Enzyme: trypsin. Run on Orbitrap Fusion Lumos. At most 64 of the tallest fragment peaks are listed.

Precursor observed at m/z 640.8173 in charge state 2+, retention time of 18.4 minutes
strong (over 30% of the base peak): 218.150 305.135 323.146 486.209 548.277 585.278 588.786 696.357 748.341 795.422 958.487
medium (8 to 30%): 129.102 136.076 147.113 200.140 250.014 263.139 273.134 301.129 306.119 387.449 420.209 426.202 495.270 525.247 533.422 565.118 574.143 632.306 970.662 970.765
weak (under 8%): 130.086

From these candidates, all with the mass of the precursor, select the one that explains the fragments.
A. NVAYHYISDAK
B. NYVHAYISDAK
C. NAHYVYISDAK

Option C.

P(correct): 99%
Matched peaks: 147.11: y1 +K | 218.15: y2 +A | 420.21: y4 +SD | 696.36: y6 +YI | 795.42: y7 +V | 958.49: y8 +Y | 548.28: y9²⁺ +H | 323.15: b3 +NAH | 486.21: b4 +Y | 585.28: b5 +V | 748.34: b6 +Y | 129.10: y1-H2O | 130.09: y1-NH3 | 200.14: y2-H2O | 305.14: b3-H2O | 306.12: b3-NH3 | 632.31: p-NH3²⁺ | 263.14: int. YV | 273.13: int. HY-CO | 301.13: int. HY | 426.20: int. YVY | 136.08: imm Y